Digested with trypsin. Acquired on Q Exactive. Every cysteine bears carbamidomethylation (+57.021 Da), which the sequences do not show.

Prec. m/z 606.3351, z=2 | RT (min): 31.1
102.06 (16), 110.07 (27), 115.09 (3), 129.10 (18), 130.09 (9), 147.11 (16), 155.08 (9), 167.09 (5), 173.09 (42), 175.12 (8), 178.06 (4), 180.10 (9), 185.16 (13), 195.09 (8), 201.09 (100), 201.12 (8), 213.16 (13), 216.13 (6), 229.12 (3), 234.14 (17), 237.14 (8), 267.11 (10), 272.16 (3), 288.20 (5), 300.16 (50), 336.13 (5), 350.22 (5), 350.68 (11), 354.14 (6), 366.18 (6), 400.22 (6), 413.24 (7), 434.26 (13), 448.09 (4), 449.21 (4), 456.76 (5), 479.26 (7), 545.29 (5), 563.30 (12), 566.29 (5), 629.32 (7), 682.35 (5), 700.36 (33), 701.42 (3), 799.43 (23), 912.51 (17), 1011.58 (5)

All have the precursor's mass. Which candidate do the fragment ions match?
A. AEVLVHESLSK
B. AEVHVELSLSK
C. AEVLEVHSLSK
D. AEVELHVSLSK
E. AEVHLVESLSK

A
Count of matched b and y ions: 14 for A, 8 for B, 11 for C, 8 for D and 9 for E.

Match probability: 0.99
Peak identities: 147.11 y1, 234.14 y2, 434.26 y4, 563.30 y5, 700.36 y6, 350.68 y6++, 799.43 y7, 400.22 y7++, 912.51 y8, 456.76 y8++, 1011.58 y9, 201.09 b2, 300.16 b3, 413.24 b4, 129.10 y1-H2O, 130.09 y1-NH3, 216.13 y2-H2O, 545.29 y5-H2O, 682.35 y6-H2O, 173.09 a2, 272.16 a3, 185.16 internal VL-CO, 201.12 internal SL, 213.16 internal VL, 229.12 internal EV, 237.14 internal VH, 267.11 internal HE, 336.13 internal HES-H2O, 350.22 internal LVH, 354.14 internal HES, 366.18 internal VHE, 479.26 internal LVHE, 102.06 Imm-E, 110.07 Imm-H